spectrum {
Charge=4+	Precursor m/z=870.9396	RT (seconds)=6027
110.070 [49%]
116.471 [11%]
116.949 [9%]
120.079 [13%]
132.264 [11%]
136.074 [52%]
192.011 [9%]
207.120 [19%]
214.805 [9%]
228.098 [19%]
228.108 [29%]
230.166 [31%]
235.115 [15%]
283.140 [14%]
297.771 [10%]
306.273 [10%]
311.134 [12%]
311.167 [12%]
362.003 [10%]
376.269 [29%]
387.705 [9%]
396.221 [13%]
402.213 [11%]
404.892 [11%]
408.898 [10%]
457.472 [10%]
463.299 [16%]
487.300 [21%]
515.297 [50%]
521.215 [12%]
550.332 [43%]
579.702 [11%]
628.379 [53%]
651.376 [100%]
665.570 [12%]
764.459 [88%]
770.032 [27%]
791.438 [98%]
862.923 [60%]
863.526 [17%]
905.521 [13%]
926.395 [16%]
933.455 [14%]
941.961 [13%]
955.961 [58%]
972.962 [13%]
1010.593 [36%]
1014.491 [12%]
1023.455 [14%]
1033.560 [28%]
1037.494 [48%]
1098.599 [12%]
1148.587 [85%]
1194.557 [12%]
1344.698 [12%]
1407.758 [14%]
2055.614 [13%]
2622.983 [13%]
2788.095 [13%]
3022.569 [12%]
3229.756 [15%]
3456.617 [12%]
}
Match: [+229.1629]-N[+0.9840]GILYLEDPVNHEWYPHYFVLTSSK[+229.1629]
Conf.: 95%
Also possible: none
PTMs: a TMT 6/10/11-plex tag on the N-terminus, deamidation on N1 and a TMT 6/10/11-plex tag on K25
Chemical formula: C159[13C]8H240N34[15N]2O45
Precursor mass error: -14.8 ppm
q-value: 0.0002
Organism: Mus musculus
Measured neutral mass: 3479.729 Da
Peak assignments: 376.269 = y1+, 463.299 = y2+, 550.332 = y3+, 651.376 = y4+, 764.459 = y5+, 863.526 = y6+, 1010.593 = y7+, 1407.758 = y10+, 402.213 = b2+, 515.297 = b3+, 628.379 = b4+, 791.438 = b5+, 1033.560 = b7+, 1148.587 = b8+, 1344.698 = b10+, 862.923 = b13++, 955.961 = b14++, 1037.494 = b15++, 770.032 = b17+++, 487.300 = a3+, 207.120 = internal PH-CO, 235.115 = internal PH, 283.140 = internal YF-CO, 311.134 = internal YF, 311.167 = internal PVN, 521.215 = internal YLED, 110.070 = immonium H, 120.079 = immonium F, 136.074 = immonium Y, 230.166 = tag ion

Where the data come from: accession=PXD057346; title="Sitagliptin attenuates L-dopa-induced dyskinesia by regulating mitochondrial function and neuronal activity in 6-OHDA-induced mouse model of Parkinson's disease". Species sampled: Mus musculus. Recorded for this sample: run type: fraction series; material: striatum; mixed conditions: vehicle + L-dopa and sitagliptin + L-dopa; fraction: fraction 09. Digestion was done with trypsin. Tandem mass spectra were obtained on Orbitrap Exploris 240 by means of HCD fragmentation.